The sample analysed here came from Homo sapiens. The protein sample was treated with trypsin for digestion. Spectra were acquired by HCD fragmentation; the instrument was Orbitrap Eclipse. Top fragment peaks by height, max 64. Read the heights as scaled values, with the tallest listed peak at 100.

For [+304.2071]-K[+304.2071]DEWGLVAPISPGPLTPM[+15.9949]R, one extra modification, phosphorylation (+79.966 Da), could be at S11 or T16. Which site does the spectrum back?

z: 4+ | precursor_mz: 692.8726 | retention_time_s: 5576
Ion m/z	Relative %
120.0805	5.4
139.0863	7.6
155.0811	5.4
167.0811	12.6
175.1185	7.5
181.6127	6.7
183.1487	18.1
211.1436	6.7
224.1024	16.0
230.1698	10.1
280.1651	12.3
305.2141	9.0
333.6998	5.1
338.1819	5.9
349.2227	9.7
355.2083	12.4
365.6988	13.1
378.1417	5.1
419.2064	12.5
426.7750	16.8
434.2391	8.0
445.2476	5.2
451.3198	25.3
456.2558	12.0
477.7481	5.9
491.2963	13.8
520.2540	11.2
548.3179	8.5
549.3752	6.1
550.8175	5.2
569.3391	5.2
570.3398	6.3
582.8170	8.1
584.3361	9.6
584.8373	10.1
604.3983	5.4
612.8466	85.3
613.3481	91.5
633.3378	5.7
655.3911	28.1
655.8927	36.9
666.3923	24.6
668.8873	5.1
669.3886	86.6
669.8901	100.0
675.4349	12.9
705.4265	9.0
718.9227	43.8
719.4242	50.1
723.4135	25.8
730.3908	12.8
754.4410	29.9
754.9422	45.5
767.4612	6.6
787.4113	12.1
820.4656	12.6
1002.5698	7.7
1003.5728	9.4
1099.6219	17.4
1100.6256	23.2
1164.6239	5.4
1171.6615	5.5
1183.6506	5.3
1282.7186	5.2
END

With the modification at S11, the peptide reads [+304.2071]-K[+304.2071]DEWGLVAPIS[+79.9663]PGPLTPM[+15.9949]R. S11, not T16, is consistent with y6++ at 365.6988, y6 at 730.3908 and y7 at 787.4113.

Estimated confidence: near certain, 99%
What each peak is:
175.1185,y1
305.2141,cleaved tag
333.6998,y6-CH4SO++
355.2083,y3-CH4SO
365.6988,y6++
378.1417,PIS[+79.9663] internal
419.2064,y3
426.7750,b2++
456.2558,y4-CH4SO
491.2963,b3++
520.2540,y4
569.3391,y5-CH4SO
584.3361,b4++
584.8373,b4++ isotope
612.8466,b5++
613.3481,b5++ isotope
633.3378,y5
666.3923,y6-CH4SO
669.3886,b6++
669.8901,b6++ isotope
718.9227,b7++
719.4242,b7++ isotope
723.4135,y7-CH4SO
730.3908,y6
754.4410,b8++
754.9422,b8++ isotope
787.4113,y7
820.4656,y8-CH4SO